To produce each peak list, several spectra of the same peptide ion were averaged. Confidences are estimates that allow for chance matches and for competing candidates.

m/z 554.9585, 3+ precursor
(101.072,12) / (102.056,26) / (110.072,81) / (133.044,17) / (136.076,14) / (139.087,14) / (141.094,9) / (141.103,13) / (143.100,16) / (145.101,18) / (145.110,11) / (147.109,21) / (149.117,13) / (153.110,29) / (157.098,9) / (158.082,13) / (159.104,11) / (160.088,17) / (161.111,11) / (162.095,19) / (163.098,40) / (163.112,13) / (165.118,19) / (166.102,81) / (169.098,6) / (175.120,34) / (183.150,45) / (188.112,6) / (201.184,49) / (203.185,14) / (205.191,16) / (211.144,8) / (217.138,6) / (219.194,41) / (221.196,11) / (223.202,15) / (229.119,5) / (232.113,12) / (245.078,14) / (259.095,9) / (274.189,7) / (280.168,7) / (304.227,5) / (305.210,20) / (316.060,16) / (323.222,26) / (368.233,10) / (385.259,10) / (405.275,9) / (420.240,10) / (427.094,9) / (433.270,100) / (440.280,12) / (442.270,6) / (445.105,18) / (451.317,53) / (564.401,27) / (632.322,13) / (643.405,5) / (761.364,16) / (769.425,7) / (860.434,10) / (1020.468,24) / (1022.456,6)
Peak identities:
433.270 → b1
175.120 → y1
102.056 → imm(E)
1020.468 → y8
305.210 → tag ion
133.044 → imm(C(cam))
761.364 → y6
632.322 → y5
101.072 → imm(Q)
860.434 → y7
385.259 → y3
368.233 → y3-NH3
405.275 → a1
643.405 → b3
Suggested sequence: (itraq8)-QPIC(cam)VESC(cam)PLR 99%
Share of listed intensity explained: 25% | Species: Escherichia coli | Order not shown by the fragments: P2-I3, S7-C8, P9-L10

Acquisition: Organism: Escherichia coli. Ions fragmented via HCD.